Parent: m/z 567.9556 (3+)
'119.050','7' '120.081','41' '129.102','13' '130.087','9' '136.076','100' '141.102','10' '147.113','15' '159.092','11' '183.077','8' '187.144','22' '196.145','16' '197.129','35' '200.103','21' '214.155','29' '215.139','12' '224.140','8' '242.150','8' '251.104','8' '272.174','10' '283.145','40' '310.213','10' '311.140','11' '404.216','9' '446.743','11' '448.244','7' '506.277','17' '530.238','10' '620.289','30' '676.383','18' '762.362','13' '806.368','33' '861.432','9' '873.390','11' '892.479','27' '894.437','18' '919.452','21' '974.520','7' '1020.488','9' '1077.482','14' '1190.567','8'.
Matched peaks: 147.113 y1; 404.216 y4; 762.362 y8; 861.432 y9; 974.520 y10; 129.102 y1-H2O; 130.087 y1-NH3; 251.104 a2; 136.076 imm Y
Putative peptide: YDQIAHLVTAADGAEK
Match confidence: probable
Chemical formula: C74H116N20O26
Calculated monoisotopic mass: 1700.8370 Da
Explained intensity: 26%
Bond coverage: 5 of 15
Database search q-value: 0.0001
Likely also present: YFAQIGFSQQHMDK, charge 3, m/z 567.27; its peaks: 311.140 b2; 530.238 y4; 873.390 y7; 1077.482 y9; 1190.567 y10

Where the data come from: Cleaved with trypsin. Spectra were acquired by HCD fragmentation.